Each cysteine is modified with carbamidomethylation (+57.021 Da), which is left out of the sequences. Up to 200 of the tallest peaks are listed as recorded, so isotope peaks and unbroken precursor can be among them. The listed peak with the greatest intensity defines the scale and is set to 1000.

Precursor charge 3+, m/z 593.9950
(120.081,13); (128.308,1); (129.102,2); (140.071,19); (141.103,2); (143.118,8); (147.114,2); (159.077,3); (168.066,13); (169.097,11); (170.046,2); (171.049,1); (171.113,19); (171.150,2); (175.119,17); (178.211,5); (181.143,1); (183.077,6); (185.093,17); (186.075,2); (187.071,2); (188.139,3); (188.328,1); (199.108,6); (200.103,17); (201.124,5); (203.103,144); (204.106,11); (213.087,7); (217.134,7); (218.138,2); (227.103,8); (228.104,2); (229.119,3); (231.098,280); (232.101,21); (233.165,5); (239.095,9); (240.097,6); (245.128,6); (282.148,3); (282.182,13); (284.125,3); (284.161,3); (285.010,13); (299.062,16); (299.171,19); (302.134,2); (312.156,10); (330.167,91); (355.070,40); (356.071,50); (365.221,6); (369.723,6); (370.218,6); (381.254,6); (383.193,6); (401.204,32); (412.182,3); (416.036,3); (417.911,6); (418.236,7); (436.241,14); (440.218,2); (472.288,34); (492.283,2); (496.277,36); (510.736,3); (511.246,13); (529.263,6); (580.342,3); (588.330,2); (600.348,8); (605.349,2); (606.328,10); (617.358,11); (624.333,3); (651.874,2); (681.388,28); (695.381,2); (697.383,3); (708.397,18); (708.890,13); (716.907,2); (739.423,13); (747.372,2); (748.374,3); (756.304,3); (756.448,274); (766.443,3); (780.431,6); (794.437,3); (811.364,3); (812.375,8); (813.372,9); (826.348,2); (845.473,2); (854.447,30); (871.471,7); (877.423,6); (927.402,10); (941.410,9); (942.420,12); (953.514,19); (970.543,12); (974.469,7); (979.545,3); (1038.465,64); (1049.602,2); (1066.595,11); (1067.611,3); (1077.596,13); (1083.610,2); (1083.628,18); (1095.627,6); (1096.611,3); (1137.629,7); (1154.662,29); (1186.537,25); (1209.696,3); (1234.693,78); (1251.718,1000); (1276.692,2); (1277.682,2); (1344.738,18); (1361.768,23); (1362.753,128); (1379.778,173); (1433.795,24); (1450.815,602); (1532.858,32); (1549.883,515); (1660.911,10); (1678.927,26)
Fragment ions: 175.119 = y1 +R | 472.288 = y4 +PLS | 756.448 = y6 +QR | 871.471 = y7 +D | 436.241 = y7++ | 970.543 = y8 +V | 1083.628 = y9 +L | 1154.662 = y10 +A | 1251.718 = y11 +P | 1379.778 = y12 +Q | 1450.815 = y13 +A | 1549.883 = y14 +V | 1678.927 = y15 +E | 231.098 = b2 +TE | 330.167 = b3 +V | 401.204 = b4 +A | 529.263 = b5 +Q | 245.128 = y2-NH3 | 739.423 = y6-NH3 | 369.723 = y6-H2O++ | 370.218 = y6-NH3++ | 854.447 = y7-NH3 | 953.514 = y8-NH3 | 1066.595 = y9-NH3 | 1137.629 = y10-NH3 | 1234.693 = y11-NH3 | 617.358 = y11-H2O++ | 1361.768 = y12-H2O | 1362.753 = y12-NH3 | 681.388 = y12-H2O++ | 1433.795 = y13-NH3 | 716.907 = y13-H2O++ | 1532.858 = y14-NH3 | 766.443 = y14-H2O++ | 1660.911 = y15-H2O | 213.087 = b2-H2O | 312.156 = b3-H2O | 383.193 = b4-H2O | 203.103 = a2 | 141.103 = int(PA-CO) | 143.118 = int(VA-CO) | 169.097 = int(PA) | 171.113 = int(VA) | 200.103 = int(AQ) | 201.124 = int(LS) | 229.119 = int(EV) | 282.182 = int(PAL) | 299.171 = int(VAQ) | 496.277 = int(PALVD) | 624.333 = int(PALVDQ) | 204.106 = a2 M+1 | 232.101 = b2 M+1
Proposed peptide: TEVAQPALVDQRPLSR
Conf.: almost certain
Elemental formula: C76H130N24O25
Calculated monoisotopic mass: 1778.9639 Da
Matched intensity: 86%
Cleavages seen: 12 of 15
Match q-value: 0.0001
From protein: Uncharacterized protein LOC113508290 isoform X1 (LOC113508290, A0A7E5X1J2)
Location: 53-68
Neutral mass: 1778.963 Da
Residues whose order the peaks leave open: Q11-R12, P13-S15

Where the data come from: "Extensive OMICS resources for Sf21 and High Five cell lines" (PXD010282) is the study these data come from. The study's record names Spodoptera frugiperda and Trichoplusia ni. Recorded for this sample: strain: High Five; material: cells; extract: tryptic peptides, high pH reversed-phase prefractionated; method: MaxQuant Andromeda peak list, HCD FTMS. The peptides come from proteins digested with trypsin. Fragment m/z values are singly charged equivalents where a charge could be assigned, and as recorded otherwise.